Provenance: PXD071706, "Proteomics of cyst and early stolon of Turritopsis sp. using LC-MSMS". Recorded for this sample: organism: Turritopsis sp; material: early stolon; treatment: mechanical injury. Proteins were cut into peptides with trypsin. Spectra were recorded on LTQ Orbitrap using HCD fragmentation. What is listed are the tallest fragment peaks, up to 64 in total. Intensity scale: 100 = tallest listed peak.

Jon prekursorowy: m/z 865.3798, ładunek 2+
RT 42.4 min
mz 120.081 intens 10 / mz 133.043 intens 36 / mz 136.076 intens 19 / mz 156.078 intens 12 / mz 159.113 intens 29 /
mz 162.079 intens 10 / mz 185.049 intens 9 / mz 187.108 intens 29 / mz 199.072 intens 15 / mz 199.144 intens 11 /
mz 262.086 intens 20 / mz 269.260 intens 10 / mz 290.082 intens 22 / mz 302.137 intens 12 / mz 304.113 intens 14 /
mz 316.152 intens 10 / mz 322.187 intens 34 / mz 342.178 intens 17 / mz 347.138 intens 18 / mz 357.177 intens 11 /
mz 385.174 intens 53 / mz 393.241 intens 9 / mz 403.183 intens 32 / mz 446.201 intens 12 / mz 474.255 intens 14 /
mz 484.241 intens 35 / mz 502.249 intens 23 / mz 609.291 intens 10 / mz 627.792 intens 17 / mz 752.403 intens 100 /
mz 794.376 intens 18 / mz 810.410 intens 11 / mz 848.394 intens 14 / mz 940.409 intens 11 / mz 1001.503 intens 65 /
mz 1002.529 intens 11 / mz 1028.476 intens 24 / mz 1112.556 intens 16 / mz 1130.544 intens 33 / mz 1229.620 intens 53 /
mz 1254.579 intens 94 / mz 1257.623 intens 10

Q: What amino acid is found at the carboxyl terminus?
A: R, arginine.

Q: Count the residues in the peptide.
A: The peptide has 15 residues.

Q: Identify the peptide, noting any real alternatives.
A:
* SVC[Carbamidomethyl]EPESFANATDFR (99%)

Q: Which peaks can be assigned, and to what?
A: y11 (1254.58) | imm(C(cam)) (133.04) | y2 (322.19) | b2 (187.11) | a2 (159.11) | y9 (1028.48) | y7 (794.38) | b3 (347.14) | y11^2+ (627.79) | imm(F) (120.08) | y5 (609.29)

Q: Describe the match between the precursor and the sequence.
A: The deviation from the calculated m/z of 865.3780 is +2.1 ppm.

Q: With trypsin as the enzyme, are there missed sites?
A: No missed sites.

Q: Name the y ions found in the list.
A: y2, y5, y7, y9 and y11.

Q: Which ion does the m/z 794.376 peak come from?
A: m/z 794.376 corresponds to y7, i.e. the last 7 residues (ANATDFR), charge 1+.